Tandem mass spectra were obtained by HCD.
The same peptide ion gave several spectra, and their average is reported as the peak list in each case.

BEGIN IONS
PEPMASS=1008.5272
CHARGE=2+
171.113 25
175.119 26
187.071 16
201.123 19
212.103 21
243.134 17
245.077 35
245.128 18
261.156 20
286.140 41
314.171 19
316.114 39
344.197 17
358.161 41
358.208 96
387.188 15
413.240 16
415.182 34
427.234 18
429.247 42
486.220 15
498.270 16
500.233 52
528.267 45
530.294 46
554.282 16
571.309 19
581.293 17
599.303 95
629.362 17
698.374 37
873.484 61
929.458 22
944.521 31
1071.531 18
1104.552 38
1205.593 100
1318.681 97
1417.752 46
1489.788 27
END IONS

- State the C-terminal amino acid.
  Lysine, written K.

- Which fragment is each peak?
  261.156 = y2 +NK; 358.208 = y3 +P; 429.247 = y4 +A; 530.294 = y5 +T; 629.362 = y6 +V; 873.484 = y8 +PF; 944.521 = y9 +A; 1104.552 = y10 +C[+57.0215]; 1205.593 = y11 +T; 1318.681 = y12 +I; 1417.752 = y13 +V; 171.113 = b2 +VA; 286.140 = b3 +D; 415.182 = b4 +E; 528.267 = b5 +L; 599.303 = b6 +A; 698.374 = b7 +V; 581.293 = b6-H2O; 387.188 = a4; 571.309 = a6; 187.071 = int. AD; 201.123 = int. VT; 212.103 = int. PN; 243.134 = int. EL; 245.077 = int. DE; 245.128 = int. PF; 314.171 = int. ELA; 316.114 = int. ADE; 344.197 = int. PFV; 358.161 = int. DEL; 413.240 = int. ELAV

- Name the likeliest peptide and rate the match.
  VADELAVITC[+57.0215]APFVTAPNK
Confidence: almost certain

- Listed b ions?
  b2, b3, b4, b5, b6 and b7.

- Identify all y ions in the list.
  y2, y3, y4, y5, y6, y8, y9, y10, y11, y12 and y13.

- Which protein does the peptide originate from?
  Fumarate hydratase class II (fumC, P05042), residues 246 to 264.